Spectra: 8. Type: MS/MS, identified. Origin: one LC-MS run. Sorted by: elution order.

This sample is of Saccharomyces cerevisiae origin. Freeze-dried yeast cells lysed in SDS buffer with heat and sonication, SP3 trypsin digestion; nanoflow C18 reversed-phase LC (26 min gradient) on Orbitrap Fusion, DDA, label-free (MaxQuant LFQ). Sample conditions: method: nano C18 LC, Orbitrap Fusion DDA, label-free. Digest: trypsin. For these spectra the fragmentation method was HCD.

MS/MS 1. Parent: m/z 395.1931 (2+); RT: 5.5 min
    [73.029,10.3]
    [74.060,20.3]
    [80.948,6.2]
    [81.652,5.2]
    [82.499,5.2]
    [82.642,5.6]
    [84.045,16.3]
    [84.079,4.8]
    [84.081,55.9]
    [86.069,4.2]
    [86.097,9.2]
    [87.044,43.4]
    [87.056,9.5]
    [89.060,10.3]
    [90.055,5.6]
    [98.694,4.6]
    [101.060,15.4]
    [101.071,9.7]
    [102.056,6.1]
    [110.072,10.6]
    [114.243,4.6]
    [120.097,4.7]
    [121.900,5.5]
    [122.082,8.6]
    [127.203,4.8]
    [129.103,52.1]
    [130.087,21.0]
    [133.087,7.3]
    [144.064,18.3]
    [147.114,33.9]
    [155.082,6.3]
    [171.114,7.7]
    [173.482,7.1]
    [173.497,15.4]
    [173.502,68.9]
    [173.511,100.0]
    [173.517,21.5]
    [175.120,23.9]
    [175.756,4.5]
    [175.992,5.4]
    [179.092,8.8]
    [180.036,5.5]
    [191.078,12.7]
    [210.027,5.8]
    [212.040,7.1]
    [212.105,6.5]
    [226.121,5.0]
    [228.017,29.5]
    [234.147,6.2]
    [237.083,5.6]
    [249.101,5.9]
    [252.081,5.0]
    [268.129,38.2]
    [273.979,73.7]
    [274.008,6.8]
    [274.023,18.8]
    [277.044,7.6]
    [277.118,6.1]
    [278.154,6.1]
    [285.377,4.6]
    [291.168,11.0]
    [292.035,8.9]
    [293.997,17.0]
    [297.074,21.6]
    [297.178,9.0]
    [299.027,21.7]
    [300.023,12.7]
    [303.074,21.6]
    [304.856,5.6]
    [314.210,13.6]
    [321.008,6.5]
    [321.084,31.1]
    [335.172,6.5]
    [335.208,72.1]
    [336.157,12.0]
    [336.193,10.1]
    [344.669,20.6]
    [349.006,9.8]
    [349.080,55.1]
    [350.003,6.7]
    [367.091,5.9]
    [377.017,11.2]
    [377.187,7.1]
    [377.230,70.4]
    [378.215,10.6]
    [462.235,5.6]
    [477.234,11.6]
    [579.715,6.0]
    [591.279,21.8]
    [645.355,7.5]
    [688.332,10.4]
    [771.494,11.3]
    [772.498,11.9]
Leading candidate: TPNGEGSK [probable]
Modified residues: none; Monoisotopic mass: 788.3664 Da; Intensity explained: 21%; Cleavages seen: 6 of 7; Order not shown by the fragments: G4-E5
Peak identities:
- 84.081: imm. K-NH3
- 129.103: y(1)-H2O
- 147.114: y(1)
- 591.279: y(6)
- 130.087: y(1)-NH3
- 344.669: y(7)++
- 74.060: a(1)
- 84.045: imm. E-H2O
- 336.157: y(7)-NH3++
- 477.234: y(5)
- 291.168: y(3)
- 688.332: y(7)
- 87.056: imm. N
- 171.114: a(2)
- 234.147: y(2)
- 102.056: imm. E

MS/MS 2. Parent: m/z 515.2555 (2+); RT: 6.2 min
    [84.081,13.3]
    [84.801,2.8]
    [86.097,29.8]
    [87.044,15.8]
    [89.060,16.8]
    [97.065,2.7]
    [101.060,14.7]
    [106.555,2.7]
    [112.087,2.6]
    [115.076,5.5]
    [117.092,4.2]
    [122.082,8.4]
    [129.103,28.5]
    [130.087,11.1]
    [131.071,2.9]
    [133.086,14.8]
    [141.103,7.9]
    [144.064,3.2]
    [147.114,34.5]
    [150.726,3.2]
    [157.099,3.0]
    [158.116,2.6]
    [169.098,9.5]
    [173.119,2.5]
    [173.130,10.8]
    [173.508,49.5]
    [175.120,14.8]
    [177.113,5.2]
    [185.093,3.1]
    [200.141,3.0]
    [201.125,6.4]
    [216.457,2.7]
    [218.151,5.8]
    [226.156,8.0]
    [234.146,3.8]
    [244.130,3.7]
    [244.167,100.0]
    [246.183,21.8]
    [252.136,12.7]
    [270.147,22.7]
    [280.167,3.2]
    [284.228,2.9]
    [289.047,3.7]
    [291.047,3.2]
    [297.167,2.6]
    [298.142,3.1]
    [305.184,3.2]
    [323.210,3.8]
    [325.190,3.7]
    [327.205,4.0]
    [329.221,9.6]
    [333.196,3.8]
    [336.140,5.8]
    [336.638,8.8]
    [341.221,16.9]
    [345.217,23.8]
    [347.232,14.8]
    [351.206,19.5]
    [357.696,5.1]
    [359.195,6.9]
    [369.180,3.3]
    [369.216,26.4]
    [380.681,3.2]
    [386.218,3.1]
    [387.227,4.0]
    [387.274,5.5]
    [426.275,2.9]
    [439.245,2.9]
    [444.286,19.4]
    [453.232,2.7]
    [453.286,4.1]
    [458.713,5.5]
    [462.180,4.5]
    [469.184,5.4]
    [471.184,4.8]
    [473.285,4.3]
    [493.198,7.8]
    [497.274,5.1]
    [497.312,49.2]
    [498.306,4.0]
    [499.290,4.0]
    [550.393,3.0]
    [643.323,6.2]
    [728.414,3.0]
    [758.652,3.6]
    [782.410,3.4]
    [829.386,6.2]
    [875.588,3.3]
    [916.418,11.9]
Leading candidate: ISDAANSHSK [probable]
Modified residues: none; Monoisotopic mass: 1028.4887 Da; Intensity explained: 20%; Cleavages seen: 5 of 9; Order not shown by the fragments: D3-A4, A5-H8
Peak identities:
- 147.114: y(1)
- 86.097: imm. L/I
- 129.103: y(1)-H2O
- 84.081: imm. K-NH3
- 916.418: y(9)
- 130.087: y(1)-NH3
- 173.130: a(2)
- 201.125: b(2)
- 829.386: y(8)
- 643.323: y(6)
- 458.713: y(9)++
- 234.146: y(2)
- 369.180: b(4)-H2O
- 298.142: b(3)-H2O

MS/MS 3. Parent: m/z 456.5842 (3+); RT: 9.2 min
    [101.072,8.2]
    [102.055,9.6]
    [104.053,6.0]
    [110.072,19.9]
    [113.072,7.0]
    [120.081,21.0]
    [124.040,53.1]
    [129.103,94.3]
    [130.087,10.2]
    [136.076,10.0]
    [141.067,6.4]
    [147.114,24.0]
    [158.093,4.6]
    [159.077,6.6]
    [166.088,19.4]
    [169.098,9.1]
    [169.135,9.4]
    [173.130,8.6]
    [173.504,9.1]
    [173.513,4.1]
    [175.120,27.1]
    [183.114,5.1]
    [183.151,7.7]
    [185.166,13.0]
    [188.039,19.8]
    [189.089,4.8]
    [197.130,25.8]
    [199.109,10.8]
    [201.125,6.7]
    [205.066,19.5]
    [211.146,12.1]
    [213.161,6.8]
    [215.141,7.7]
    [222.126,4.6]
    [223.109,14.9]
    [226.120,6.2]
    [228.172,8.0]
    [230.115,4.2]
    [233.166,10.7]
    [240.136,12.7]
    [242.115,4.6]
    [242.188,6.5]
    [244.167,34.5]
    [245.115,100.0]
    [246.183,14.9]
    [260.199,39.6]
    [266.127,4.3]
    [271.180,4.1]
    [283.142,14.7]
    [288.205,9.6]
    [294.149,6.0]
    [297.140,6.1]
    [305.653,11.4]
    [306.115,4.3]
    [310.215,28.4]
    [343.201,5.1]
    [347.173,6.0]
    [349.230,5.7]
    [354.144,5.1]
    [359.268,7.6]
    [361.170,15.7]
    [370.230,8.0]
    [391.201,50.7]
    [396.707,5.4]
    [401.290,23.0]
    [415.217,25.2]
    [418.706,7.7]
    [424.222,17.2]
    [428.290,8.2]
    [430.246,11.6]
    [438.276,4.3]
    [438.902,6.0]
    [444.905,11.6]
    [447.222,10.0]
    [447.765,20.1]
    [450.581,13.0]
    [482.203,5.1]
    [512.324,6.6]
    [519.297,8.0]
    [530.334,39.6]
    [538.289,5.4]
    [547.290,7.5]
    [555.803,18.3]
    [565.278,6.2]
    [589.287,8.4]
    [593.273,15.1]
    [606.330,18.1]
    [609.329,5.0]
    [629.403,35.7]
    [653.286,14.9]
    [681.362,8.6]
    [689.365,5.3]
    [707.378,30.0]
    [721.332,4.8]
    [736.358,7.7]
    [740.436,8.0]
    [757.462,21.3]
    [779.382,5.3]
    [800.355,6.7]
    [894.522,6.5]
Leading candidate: EKSEHQVELIR [secure]
Modified residues: none; Monoisotopic mass: 1366.7205 Da; Intensity explained: 25%; Cleavages seen: 8 of 10; Order not shown by the fragments: E1-K2, S3-E4
Peak identities:
- 530.334: y(4)
- 629.403: y(5)
- 175.120: y(1)
- 401.290: y(3)
- 757.462: y(6)
- 447.765: y(7)++
- 110.072: imm. H
- 555.803: y(9)++
- 361.170: b(6)-H2O++
- 593.273: b(5)-H2O
- 450.581: precursor-H2O+++
- 240.136: b(2)-H2O
- 102.055: a(1)
- 288.205: y(2)
- 101.072: imm. Q
- 370.230: y(6)-H2O++
- 740.436: y(6)-NH3
- 547.290: y(9)-NH3++
- 512.324: y(4)-H2O
- 894.522: y(7)
- 297.140: b(5)-H2O++
- 354.144: SEH internal
- 482.203: SEHQ internal
- 721.332: b(6)-H2O
- 158.093: y(1)-NH3
- 271.180: y(2)-NH3

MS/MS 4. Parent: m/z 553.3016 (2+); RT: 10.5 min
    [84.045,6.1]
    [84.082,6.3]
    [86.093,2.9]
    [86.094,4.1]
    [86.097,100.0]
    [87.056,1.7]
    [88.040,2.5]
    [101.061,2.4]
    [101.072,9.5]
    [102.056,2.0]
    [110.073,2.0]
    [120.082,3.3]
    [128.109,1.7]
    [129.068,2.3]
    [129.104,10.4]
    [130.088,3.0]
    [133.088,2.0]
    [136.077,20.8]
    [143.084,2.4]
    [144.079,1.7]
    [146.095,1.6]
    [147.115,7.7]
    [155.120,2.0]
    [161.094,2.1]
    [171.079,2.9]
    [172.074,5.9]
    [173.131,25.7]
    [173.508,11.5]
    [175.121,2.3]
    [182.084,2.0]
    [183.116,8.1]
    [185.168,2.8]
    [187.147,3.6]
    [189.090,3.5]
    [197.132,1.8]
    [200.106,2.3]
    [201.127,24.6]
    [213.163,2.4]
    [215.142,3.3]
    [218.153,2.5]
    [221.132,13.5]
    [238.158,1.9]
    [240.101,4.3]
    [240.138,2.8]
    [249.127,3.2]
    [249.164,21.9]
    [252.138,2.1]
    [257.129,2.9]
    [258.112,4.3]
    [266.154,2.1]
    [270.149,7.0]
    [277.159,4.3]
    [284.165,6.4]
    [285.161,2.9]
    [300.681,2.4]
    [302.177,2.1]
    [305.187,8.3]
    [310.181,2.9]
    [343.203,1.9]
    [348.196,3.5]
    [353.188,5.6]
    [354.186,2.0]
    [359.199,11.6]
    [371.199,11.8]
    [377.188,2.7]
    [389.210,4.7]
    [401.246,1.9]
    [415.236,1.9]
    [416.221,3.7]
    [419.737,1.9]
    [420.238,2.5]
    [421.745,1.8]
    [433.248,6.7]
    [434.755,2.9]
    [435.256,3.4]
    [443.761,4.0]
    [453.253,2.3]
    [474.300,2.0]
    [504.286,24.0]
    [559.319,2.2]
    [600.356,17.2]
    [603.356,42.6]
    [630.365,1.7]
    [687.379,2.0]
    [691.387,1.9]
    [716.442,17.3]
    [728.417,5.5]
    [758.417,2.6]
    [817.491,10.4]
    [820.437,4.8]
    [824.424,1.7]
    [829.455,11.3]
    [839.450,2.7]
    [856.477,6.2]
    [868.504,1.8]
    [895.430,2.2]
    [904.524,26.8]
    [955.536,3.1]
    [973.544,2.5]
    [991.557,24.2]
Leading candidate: YIAAQTVPDK [secure]
Modified residues: none; Monoisotopic mass: 1104.5815 Da; Intensity explained: 34%; Cleavages seen: 6 of 9; Order not shown by the fragments: Y1-I2, T6-V7, P8-D9
Peak identities:
- 86.097: imm. L/I
- 249.164: a(2)
- 136.077: imm. Y
- 371.199: y(7)-NH3++
- 359.199: y(3)
- 829.455: y(8)
- 129.104: y(1)-H2O
- 101.072: imm. Q
- 147.115: y(1)
- 84.082: imm. K-NH3
- 84.045: imm. Q-NH3
- 277.159: b(2)
- 348.196: b(3)
- 130.088: y(1)-NH3
- 758.417: y(7)
- 88.040: imm. D
- 559.319: y(5)
- 687.379: y(6)
- 415.236: y(8)++
Probably mixed in: ISSTIVAQSAK, 2+, precursor 552.82. Ions: b(2) 201.127, y(2) 218.153, y(3) 305.187, b(4) 389.210, y(4) 433.248, y(5) 504.286, y(6) 603.356, y(7) 716.442, y(8) 817.491, y(9) 904.524, y(10) 991.557

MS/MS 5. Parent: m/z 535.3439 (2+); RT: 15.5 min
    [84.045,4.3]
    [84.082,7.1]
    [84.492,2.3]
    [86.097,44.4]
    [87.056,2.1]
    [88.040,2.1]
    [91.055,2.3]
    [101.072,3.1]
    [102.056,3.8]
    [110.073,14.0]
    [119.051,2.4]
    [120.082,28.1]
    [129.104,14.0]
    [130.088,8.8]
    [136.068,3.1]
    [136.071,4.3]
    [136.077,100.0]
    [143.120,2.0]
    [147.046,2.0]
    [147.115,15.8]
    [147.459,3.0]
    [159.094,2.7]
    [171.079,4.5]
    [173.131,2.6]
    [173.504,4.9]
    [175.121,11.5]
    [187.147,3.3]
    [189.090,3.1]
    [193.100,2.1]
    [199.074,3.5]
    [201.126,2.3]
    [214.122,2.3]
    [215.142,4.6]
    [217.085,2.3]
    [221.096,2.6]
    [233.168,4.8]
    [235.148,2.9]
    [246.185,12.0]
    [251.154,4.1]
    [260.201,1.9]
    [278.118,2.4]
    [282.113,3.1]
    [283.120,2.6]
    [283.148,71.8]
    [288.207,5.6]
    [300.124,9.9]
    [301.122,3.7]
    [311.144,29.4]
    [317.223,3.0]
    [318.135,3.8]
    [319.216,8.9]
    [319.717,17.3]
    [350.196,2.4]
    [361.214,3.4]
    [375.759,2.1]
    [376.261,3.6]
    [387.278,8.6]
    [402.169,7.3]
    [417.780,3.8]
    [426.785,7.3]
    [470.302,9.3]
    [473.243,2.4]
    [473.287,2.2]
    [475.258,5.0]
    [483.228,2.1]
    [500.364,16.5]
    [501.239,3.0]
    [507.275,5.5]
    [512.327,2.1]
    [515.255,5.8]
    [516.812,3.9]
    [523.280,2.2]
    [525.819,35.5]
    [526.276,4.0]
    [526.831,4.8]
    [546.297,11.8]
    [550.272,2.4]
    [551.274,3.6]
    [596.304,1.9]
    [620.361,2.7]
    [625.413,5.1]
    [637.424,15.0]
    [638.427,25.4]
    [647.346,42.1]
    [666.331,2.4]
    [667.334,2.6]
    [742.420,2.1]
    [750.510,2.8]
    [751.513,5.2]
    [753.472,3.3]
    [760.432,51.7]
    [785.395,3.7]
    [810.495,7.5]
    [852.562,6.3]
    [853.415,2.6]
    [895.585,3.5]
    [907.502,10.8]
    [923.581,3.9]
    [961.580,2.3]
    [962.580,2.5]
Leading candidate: RIEIIQGLK [probable]
Modified residues: none; Monoisotopic mass: 1068.6655 Da; Intensity explained: 16%; Cleavages seen: 5 of 8; Order not shown by the fragments: R1-I4
Peak identities:
- 86.097: imm. L/I
- 147.115: y(1)
- 129.104: y(1)-H2O
- 130.088: y(1)-NH3
- 810.495: b(7)
- 84.082: imm. K-NH3
- 625.413: b(5)
- 526.831: precursor-NH3++
- 84.045: imm. E-H2O
- 923.581: b(8)
- 102.056: imm. E
- 895.585: a(8)
- 753.472: b(6)
- 101.072: imm. Q
- 317.223: y(3)
- 512.327: b(4)
- 260.201: y(2)

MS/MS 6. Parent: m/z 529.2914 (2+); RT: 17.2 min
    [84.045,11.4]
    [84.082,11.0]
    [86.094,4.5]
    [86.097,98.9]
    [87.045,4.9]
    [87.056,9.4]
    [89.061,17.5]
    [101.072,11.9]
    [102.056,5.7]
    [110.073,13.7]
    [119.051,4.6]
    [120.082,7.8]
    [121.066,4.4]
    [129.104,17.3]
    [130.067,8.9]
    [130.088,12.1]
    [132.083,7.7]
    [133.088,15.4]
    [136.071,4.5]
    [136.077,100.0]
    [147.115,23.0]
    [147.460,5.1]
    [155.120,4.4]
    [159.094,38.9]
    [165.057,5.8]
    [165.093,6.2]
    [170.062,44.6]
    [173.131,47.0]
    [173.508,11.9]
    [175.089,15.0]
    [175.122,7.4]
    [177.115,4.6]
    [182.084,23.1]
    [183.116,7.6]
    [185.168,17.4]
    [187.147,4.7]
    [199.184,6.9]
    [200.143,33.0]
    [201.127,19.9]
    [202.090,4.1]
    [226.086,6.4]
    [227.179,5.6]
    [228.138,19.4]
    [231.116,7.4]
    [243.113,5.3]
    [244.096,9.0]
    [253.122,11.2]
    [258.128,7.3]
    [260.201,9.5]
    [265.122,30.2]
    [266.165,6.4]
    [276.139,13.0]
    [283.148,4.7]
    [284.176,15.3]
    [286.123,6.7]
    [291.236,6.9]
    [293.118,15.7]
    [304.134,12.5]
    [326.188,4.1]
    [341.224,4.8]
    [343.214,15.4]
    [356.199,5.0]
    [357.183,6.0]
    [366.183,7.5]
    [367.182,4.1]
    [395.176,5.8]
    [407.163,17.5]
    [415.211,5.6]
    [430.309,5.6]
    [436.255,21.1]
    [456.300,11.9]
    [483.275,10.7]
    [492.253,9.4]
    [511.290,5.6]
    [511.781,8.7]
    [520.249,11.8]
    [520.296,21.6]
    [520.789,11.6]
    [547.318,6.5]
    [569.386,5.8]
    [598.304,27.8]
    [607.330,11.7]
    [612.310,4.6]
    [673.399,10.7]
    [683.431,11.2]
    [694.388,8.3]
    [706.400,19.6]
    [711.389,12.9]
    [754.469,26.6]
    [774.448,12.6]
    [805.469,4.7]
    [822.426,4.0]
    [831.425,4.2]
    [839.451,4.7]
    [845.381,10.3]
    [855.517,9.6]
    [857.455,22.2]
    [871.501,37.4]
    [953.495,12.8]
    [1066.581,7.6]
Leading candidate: WPTNEGLIK [secure]
Modified residues: none; Monoisotopic mass: 1056.5604 Da; Intensity explained: 24%; Cleavages seen: 6 of 8; Order not shown by the fragments: N4-E5, G6-L7
Peak identities:
- 86.097: imm. L/I
- 159.094: imm. W
- 871.501: y(8)
- 147.115: y(1)
- 436.255: y(8)++
- 129.104: y(1)-H2O
- 774.448: y(7)
- 130.088: y(1)-NH3
- 84.045: imm. E-H2O
- 84.082: imm. K-NH3
- 673.399: y(6)
- 260.201: y(2)
- 87.056: imm. N
- 102.056: imm. E
- 430.309: y(4)
- 612.310: PTNEGL internal
- 367.182: b(3)-H2O

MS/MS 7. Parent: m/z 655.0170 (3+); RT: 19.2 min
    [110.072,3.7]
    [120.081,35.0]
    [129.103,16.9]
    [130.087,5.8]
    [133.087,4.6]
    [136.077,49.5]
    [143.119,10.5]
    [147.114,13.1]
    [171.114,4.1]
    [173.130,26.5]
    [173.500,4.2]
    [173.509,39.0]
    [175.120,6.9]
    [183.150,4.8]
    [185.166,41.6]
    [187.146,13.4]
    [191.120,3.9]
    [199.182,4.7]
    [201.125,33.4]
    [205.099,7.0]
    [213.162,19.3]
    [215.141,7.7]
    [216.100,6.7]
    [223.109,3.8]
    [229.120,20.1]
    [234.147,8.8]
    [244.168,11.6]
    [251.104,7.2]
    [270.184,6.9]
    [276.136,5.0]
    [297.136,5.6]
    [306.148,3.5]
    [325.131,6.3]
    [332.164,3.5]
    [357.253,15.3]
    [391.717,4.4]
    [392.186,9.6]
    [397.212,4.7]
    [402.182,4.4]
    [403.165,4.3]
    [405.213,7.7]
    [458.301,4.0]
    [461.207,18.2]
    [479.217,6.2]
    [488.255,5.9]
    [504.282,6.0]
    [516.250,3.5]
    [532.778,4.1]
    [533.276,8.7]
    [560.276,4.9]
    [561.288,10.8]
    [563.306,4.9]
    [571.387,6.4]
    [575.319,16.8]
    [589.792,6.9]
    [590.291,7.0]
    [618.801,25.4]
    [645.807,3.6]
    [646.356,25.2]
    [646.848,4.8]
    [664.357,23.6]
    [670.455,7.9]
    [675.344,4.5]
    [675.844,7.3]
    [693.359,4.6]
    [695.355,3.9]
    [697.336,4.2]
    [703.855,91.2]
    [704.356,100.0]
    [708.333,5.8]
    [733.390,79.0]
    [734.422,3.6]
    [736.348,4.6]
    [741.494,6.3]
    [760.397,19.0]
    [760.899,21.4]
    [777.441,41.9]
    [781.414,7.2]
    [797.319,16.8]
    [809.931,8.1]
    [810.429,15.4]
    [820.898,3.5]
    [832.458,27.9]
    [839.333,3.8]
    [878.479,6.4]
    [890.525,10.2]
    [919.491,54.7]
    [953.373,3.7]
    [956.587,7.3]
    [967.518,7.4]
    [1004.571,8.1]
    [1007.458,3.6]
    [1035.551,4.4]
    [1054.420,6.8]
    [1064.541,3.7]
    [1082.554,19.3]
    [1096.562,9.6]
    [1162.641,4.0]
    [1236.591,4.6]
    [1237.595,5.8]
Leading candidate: KYETDC(cam)PLNTAVITPLK [probable]
Modified residues: carbamidomethylation on C6; Monoisotopic mass: 1962.0132 Da; Intensity explained: 11%; Cleavages seen: 8 of 16; Order not shown by the fragments: K1-C6, P7-L8, N9-T10, P15-L16
Peak identities:
- 136.077: imm. Y
- 129.103: y(1)-H2O
- 797.319: b(6)
- 357.253: y(3)
- 147.114: y(1)
- 670.455: y(6)
- 956.587: y(9)
- 571.387: y(5)
- 741.494: y(7)
- 130.087: y(1)-NH3
- 458.301: y(4)
- 1007.458: b(8)

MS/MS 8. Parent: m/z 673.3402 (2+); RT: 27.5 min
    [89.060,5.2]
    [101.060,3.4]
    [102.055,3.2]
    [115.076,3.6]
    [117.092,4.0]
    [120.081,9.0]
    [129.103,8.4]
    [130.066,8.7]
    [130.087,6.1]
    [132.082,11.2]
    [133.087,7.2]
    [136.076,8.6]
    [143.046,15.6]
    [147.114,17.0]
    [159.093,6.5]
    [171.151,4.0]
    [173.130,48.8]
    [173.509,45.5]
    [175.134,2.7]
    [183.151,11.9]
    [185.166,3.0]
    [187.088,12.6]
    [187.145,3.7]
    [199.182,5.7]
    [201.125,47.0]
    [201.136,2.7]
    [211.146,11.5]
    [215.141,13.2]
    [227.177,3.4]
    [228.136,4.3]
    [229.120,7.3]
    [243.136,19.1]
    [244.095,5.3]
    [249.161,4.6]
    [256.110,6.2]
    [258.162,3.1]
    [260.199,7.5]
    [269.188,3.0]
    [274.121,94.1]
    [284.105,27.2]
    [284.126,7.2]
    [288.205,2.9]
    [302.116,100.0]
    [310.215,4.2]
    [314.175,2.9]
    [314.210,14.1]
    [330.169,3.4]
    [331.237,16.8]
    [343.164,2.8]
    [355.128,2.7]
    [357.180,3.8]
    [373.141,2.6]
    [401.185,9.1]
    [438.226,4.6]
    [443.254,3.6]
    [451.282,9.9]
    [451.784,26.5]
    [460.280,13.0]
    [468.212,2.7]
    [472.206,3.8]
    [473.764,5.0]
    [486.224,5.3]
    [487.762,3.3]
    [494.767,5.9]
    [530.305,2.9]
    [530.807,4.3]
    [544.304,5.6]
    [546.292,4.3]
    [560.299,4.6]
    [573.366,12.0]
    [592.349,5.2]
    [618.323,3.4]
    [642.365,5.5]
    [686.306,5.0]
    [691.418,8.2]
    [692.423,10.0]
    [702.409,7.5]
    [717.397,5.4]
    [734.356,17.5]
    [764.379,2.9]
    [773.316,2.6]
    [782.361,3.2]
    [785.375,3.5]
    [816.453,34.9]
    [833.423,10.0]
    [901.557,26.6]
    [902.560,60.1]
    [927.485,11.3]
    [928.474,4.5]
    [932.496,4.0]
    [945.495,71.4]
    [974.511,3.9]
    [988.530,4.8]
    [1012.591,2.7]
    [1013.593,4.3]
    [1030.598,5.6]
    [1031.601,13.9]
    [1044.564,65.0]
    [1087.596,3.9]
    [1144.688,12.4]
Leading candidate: DWVENELEALK [secure]
Modified residues: none; Monoisotopic mass: 1344.6561 Da; Intensity explained: 53%; Cleavages seen: 9 of 10; Order not shown by the fragments: D1-W2
Peak identities:
- 302.116: b(2)
- 274.121: a(2)
- 945.495: y(8)
- 1044.564: y(9)
- 201.125: VE-CO internal
- 816.453: y(7)
- 284.105: b(2)-H2O
- 243.136: EL internal
- 147.114: y(1)
- 331.237: y(3)
- 314.210: y(3)-NH3
- 215.141: EL-CO internal
- 460.280: y(4)
- 573.366: y(5)
- 927.485: y(8)-H2O
- 401.185: b(3)
- 129.103: y(1)-H2O
- 260.199: y(2)
- 702.409: y(6)
- 229.120: VE internal
- 159.093: imm. W
- 130.087: y(1)-NH3
- 244.095: EN internal
- 486.224: ENEL internal
- 928.474: y(8)-NH3
- 357.180: NEL internal
- 472.206: VENE internal
- 443.254: y(4)-NH3
- 102.055: imm. E
- 314.175: LEA internal
- 343.164: VEN internal
- 355.128: ENE-H2O internal
- 773.316: b(6)
- 373.141: ENE internal